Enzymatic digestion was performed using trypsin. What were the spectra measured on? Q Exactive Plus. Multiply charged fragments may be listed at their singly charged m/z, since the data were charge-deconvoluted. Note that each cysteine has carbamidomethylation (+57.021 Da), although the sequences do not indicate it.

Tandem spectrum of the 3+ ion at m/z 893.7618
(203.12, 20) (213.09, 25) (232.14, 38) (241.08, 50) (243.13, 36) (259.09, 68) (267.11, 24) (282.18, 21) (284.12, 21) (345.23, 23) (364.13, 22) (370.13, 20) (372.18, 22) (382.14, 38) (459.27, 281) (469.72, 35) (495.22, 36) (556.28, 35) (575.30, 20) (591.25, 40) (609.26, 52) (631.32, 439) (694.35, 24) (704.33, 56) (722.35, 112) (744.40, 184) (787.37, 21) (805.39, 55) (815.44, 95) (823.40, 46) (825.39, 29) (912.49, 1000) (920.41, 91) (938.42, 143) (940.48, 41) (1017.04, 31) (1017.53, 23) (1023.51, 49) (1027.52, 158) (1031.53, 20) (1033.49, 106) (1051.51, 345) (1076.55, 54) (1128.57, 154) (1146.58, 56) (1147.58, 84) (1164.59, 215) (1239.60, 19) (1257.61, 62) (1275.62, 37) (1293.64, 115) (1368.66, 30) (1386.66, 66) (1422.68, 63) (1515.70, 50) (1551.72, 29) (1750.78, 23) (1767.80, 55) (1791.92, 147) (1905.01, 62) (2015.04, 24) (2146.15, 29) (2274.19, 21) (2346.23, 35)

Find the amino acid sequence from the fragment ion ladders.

For the precursor at m/z 893.7618 in charge state 3+, the neutral mass is 2678.264 Da.

Start at 19.018 (water plus a proton) and follow the y series from the C-terminus:
y2 232.14: +213.12 = possibly G + R, or N + V
y3 345.23: +113.09 = L/I
y ion 459.27: +114.04 = a gap consistent with N, or G + G
y ion 631.32: +172.05 = possibly D + G
y ion 744.40: +113.08 = L/I
y ion 815.44: +71.04 = A
y ion 912.49: +97.05 = P
y ion 1027.52: +115.03 = D
y ion 1128.57: +101.05 = T
y ion 1257.61: +129.04 = E
y ion 1386.66: +129.05 = E
y ion 1515.70: +129.04 = E
Remaining mass between the last y ion and MH+: 1163.57 = an unread stretch

For the b series, read from the N-terminus and start from a proton (1.007):
b2 267.11: +266.10 = possibly E + H
b3 382.14: +115.03 = D
b4 495.22: +113.08 = L/I
b5 609.26: +114.04 = N
b6 722.35: +113.09 = L/I
b7 823.40: +101.05 = T
b8 938.42: +115.02 = D
b9 1051.51: +113.09 = L/I
b10 1164.59: +113.08 = L/I
b11 1293.64: +129.05 = E
b12 1422.68: +129.04 = E
b13 1551.72: +129.04 = E
b15 1767.80: +216.08 = possibly D + T, or E + S

These steps get as far as <gap 266.10>DLNLTDLLEEETDPAL<gap 172.05><gap 114.04>L<gap 213.12>, leaving the gaps open. L = Leu or Ile.

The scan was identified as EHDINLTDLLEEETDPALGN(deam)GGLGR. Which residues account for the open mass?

- EH: calculated 266.102, observed 266.10
- GN(deam): calculated 172.048, observed 172.05
- GG: calculated 114.043, observed 114.04
- GR: calculated 213.123, observed 213.12
Calculated mass 2678.267 Da; observed 2678.264 Da.

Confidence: 0.95
Ion assignments: 213.09: internal DP, 232.14: y2, 241.08: internal EE-H2O, 243.13: internal LE, 259.09: internal EE, 267.11: b2, 282.18: internal PAL, 284.12: internal DPA, 345.23: y3, 364.13: b3-H2O, 372.18: internal LEE, 382.14: b3, 459.27: y5, 469.72: b8(2+), 495.22: b4, 591.25: b5-H2O, 609.26: b5, 631.32: y7, 694.35: a6, 704.33: b6-H2O, 722.35: b6, 744.40: y8, 805.39: b7-H2O, 815.44: y9, 823.40: b7, 912.49: y10, 920.41: b8-H2O, 938.42: b8, 1023.51: a9, 1027.52: y11, 1033.49: b9-H2O, 1051.51: b9, 1128.57: y12, 1146.58: b10-H2O, 1164.59: b10, 1239.60: y13-H2O, 1257.61: y13, 1275.62: y24(2+), 1293.64: b11, 1386.66: y14, 1422.68: b12, 1515.70: y15, 1551.72: b13, 1750.78: b15-NH3, 1767.80: b15